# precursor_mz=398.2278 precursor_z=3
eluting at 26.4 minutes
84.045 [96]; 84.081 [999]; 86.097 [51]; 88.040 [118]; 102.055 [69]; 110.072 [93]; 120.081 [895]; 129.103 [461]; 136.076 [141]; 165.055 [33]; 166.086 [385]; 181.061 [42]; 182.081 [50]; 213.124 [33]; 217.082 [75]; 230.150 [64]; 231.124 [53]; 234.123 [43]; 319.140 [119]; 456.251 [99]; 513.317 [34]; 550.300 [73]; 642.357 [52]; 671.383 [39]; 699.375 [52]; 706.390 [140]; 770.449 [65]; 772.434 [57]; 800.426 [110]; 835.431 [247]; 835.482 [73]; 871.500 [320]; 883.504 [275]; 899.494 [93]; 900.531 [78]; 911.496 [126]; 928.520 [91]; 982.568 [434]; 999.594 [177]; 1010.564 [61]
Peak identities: 166.09 (y1 +F), 550.30 (y4 +REV), 706.39 (y6 +GV), 835.43 (y7 +E), 230.15 (b2 +KT), 928.52 (b8), 213.12 (b2-NH3), 911.50 (b8-NH3), 456.25 (b8-NH3^2), 1010.56 (b9-NH3), 900.53 (a8), 84.05 (imm E-H2O), 84.08 (imm K-NH3), 102.06 (imm E), 120.08 (imm F)
Best candidate: KTKEGVREVF, 0.99
Modifications: none
Explained intensity: 53%
Bonds covered: 6 of 9
Neutral mass: 1191.662 Da
Order not fixed by the main ion series: K1-T2, G5-V6, R7-E8

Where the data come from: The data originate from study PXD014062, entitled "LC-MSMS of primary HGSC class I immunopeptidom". The biological source of the sample is Homo sapiens. Experimental condition: material: ovarian tumor tissue; clinical group: high-grade serous ovarian carcinoma; extract: MHC class I immunoprecipitated peptides (W6/32). A protease was not used on the sample before the peptides were measured. Instrument used: Q Exactive HF.